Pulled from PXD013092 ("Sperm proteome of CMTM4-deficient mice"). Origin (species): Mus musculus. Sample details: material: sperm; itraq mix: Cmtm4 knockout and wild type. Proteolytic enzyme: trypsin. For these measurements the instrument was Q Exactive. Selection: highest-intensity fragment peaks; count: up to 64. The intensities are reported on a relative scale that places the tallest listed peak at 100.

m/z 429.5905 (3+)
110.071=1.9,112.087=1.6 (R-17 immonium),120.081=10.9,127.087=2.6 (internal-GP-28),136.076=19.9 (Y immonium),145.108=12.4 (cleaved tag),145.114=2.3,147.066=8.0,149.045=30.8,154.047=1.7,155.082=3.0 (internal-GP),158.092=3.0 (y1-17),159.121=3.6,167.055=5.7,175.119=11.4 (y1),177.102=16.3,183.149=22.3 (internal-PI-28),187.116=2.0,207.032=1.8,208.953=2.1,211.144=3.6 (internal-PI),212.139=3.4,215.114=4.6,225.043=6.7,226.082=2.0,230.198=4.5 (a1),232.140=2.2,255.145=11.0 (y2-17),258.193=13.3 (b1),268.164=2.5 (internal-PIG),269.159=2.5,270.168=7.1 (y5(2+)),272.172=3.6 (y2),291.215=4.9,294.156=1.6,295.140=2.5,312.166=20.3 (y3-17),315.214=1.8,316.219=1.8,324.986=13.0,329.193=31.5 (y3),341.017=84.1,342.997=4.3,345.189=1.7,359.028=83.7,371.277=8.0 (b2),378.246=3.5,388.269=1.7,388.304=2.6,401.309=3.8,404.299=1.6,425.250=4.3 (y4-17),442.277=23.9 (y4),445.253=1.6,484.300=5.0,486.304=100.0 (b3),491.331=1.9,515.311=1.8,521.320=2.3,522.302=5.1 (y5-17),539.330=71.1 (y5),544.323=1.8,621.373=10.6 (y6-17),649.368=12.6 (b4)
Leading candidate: (+144.10)-LLDYVPIGPR
Confidence: 99%
Mods: an iTRAQ 4-plex tag on the N-terminus | Chemical formula: C58[13C]3H99N14[15N]O15 | Calculated monoisotopic mass: 1285.7516 Da | Explained intensity: 55% | Bond coverage: 9 of 9 | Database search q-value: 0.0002 | Protein's organism: Mus musculus